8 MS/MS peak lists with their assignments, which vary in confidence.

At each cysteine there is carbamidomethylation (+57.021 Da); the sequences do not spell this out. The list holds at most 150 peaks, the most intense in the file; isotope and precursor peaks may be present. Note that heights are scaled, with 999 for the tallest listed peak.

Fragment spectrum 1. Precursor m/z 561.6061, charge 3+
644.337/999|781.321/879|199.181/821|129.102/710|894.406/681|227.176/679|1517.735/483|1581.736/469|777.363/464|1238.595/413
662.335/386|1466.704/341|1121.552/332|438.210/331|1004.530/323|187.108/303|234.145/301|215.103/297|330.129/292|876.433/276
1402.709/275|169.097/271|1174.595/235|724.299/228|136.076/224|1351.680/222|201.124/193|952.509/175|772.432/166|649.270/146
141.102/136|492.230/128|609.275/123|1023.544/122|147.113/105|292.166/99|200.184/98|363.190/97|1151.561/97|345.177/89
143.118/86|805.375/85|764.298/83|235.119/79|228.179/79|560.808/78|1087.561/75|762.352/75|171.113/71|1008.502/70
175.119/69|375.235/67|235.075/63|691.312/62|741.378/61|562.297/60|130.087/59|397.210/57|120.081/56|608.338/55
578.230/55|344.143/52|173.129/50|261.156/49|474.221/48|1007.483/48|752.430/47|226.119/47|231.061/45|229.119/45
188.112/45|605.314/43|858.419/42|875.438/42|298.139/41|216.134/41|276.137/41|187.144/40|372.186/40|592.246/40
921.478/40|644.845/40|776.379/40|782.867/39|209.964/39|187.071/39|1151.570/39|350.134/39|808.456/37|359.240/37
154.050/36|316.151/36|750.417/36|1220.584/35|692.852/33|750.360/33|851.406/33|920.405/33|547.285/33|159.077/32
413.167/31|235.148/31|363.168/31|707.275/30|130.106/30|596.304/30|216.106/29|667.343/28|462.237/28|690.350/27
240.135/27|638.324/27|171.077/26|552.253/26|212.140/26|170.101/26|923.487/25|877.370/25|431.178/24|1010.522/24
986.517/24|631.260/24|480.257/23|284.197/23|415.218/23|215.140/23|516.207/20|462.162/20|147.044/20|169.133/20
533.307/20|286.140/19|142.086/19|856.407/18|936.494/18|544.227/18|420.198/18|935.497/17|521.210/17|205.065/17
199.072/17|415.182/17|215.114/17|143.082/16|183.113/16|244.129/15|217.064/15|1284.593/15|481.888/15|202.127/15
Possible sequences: no confident match
Precursor neutral mass: 1681.796 Da

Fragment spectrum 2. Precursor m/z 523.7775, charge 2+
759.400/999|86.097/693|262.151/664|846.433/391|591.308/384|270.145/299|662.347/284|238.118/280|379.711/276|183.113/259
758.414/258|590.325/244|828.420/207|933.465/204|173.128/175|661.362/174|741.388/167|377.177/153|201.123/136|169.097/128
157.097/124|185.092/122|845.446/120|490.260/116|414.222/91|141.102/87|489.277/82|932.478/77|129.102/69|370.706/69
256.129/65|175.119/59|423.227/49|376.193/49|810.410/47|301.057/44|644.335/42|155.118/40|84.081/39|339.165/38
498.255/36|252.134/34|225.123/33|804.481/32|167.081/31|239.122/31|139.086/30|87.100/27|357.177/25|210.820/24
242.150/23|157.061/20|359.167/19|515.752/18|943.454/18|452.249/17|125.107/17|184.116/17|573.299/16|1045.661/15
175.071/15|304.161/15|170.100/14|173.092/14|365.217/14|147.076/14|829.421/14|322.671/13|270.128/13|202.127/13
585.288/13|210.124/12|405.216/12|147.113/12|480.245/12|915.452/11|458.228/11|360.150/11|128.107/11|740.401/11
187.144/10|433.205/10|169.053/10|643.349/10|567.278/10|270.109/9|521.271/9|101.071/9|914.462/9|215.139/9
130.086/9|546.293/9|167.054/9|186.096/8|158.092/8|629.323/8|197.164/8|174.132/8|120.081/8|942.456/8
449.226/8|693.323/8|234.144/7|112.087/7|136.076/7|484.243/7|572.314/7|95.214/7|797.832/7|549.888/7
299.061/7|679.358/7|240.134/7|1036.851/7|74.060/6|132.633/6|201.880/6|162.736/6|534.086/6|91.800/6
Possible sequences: no peptide assigned
Precursor neutral mass: 1045.540 Da

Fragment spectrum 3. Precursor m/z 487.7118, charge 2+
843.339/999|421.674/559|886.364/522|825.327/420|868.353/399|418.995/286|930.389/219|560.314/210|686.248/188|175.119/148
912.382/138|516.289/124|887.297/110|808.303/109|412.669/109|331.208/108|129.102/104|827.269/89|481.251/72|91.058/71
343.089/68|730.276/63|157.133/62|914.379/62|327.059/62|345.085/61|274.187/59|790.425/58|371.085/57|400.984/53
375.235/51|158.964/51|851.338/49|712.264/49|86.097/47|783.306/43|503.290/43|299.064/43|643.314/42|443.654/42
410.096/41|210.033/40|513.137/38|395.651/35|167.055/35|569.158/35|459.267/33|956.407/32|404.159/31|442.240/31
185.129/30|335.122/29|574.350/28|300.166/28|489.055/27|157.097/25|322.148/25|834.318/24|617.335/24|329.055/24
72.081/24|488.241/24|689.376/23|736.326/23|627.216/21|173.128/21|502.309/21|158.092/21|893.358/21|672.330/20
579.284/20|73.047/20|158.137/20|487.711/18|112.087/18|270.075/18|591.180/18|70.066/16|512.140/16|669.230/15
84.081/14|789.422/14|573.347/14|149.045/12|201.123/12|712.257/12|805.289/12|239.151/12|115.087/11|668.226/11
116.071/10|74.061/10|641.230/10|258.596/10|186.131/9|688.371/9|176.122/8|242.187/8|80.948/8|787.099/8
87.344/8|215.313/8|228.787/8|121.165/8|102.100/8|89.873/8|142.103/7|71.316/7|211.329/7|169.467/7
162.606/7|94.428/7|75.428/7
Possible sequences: no confident match
Precursor neutral mass: 973.409 Da

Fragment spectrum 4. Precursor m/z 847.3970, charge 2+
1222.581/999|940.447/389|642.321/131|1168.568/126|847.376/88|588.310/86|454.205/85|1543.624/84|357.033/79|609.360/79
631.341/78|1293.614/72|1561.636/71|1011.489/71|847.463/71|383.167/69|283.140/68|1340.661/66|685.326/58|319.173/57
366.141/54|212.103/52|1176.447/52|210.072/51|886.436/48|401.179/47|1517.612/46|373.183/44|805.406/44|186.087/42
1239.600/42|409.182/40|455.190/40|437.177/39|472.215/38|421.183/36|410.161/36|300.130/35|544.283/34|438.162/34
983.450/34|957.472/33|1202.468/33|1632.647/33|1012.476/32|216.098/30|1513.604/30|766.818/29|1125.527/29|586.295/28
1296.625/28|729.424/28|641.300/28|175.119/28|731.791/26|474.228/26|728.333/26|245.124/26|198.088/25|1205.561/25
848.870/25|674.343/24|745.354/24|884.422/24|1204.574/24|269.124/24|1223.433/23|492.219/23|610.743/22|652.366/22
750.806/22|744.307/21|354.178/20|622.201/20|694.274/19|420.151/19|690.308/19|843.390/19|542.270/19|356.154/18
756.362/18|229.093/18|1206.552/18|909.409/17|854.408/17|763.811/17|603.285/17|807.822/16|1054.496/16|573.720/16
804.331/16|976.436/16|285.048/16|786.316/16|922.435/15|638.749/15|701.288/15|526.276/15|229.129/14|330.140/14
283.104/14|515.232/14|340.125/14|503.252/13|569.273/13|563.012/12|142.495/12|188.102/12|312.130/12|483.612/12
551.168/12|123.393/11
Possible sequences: no peptide assigned
Precursor neutral mass: 1692.779 Da

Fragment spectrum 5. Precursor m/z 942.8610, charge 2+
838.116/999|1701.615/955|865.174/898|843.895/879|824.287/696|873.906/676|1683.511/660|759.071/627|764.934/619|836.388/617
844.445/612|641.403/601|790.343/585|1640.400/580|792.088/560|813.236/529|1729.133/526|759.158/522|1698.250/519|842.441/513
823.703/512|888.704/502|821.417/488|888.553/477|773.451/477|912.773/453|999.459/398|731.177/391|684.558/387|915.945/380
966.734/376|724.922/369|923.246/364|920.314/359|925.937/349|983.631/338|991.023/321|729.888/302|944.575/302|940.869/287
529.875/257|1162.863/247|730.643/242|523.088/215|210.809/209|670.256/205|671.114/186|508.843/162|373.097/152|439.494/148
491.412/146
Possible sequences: no confident match
Precursor neutral mass: 1883.707 Da

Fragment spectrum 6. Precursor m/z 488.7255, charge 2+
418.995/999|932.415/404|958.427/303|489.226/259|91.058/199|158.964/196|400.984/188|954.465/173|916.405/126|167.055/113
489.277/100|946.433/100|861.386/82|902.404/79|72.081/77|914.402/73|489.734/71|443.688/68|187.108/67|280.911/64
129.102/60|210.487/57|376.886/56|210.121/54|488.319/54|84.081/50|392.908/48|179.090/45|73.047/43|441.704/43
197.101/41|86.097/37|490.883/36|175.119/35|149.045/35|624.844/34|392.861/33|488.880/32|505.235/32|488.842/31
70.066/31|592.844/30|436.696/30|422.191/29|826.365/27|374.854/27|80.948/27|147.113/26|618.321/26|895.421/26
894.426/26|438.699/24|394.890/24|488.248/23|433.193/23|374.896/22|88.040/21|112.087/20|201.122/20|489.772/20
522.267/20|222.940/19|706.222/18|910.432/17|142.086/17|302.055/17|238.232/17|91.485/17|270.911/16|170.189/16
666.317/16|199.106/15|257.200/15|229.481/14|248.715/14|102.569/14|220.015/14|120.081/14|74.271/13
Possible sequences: not identified
Precursor neutral mass: 975.436 Da

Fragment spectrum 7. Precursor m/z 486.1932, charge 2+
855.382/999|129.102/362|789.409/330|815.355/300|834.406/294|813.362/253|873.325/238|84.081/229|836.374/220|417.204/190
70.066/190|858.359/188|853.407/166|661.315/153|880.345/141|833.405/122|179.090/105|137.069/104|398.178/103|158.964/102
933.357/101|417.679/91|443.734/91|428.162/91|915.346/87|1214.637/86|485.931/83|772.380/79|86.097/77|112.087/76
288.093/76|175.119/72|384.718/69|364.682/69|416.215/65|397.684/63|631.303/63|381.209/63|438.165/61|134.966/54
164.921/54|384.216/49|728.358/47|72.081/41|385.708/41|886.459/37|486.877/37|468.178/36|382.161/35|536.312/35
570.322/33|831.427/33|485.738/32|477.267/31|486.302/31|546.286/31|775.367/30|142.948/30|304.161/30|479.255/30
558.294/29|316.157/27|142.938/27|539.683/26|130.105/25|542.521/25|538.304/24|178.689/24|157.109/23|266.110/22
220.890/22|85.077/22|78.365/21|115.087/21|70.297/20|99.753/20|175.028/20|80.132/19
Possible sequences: none found
Precursor neutral mass: 970.372 Da

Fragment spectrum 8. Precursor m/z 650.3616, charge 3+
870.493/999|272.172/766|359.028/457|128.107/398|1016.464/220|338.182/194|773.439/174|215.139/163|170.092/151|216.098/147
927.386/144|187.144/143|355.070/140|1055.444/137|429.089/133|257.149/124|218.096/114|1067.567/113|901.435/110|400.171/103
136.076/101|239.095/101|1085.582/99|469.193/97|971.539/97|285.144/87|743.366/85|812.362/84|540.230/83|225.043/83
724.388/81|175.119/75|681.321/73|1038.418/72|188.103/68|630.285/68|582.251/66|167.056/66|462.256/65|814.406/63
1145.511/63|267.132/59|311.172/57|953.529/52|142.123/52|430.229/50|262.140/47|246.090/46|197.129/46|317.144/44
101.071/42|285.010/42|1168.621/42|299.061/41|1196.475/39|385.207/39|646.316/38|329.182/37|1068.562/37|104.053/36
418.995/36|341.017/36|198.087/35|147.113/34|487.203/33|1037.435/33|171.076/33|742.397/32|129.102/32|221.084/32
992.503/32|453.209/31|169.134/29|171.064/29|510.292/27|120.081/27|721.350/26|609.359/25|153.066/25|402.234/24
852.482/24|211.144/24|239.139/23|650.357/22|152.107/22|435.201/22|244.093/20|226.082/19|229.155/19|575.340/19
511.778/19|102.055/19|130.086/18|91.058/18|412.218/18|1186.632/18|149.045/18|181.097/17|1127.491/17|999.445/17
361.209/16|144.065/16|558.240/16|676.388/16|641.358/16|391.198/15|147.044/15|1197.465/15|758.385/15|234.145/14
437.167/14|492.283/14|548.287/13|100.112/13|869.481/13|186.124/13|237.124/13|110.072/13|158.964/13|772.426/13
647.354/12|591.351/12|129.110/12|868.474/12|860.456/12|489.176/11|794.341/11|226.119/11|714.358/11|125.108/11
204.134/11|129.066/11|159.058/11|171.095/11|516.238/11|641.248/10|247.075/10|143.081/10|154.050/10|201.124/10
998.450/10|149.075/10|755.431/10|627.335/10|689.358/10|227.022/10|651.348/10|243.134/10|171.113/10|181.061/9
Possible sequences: unassigned
Precursor neutral mass: 1948.063 Da

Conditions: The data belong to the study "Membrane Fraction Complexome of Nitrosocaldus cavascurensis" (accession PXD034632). Sample: Candidatus Nitrosocaldus cavascurensis. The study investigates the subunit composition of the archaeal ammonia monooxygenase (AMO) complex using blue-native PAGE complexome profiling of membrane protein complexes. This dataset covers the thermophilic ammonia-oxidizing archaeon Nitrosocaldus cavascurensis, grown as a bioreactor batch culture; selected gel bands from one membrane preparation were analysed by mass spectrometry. For digestion, trypsin was used. Measured on Q Exactive HF. These are deconvoluted peaks, so an ion of higher charge, the precursor included, can appear at its 1+ m/z.